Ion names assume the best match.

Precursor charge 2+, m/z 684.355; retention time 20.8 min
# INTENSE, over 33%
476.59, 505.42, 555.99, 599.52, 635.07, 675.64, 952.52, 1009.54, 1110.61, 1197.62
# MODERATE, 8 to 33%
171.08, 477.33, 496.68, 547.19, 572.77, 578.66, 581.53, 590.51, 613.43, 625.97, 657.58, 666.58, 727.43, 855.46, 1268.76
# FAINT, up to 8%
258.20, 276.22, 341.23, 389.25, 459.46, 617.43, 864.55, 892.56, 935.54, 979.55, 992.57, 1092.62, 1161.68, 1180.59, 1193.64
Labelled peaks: 171.08 (b2) | 276.22 (y2) | 341.23 (b4-H2O) | 389.25 (y3) | 476.59 (y8^2) | 505.42 (y9^2) | 555.99 (y10^2) | 590.51 (y11-H2O^2) | 599.52 (y11^2) | 613.43 (y5) | 625.97 (y12-H2O^2) | 635.07 (y12^2) | 675.64 (precursor-H2O^2) | 727.43 (y6) | 855.46 (y7) | 864.55 (a9) | 892.56 (b9) | 935.54 (y8-NH3) | 952.52 (y8) | 979.55 (b10) | 992.57 (y9-NH3) | 1009.54 (y9) | 1110.61 (y10) | 1180.59 (y11-NH3) | 1193.64 (b12) | 1197.62 (y11) | 1268.76 (y12)
Rank 1: VASTGPQNHSLTR [99%]
Modifications: none | Formula: C56H94N20O20 | Theoretical neutral mass: 1366.6953 Da | Share of listed intensity explained: 84% | Cleavages seen: 12 of 12 | Residues the ladder does not order: none

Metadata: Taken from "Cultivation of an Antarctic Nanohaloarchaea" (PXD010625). Sample conditions: run type: fraction series; organism: Candidatus Nanohaloarchaeum antarcticus with Halorubrum lacusprofundi (enrichment co-culture); material: cells (whole cell protein extract); extract: SDS-PAGE gel slice, in-gel trypsin digest; fraction: gel slice below 52 kDa. The proteins had been digested by trypsin. What were the spectra measured on? Orbitrap Fusion Lumos. Expect fragment mass errors of up to 0.5 m/z.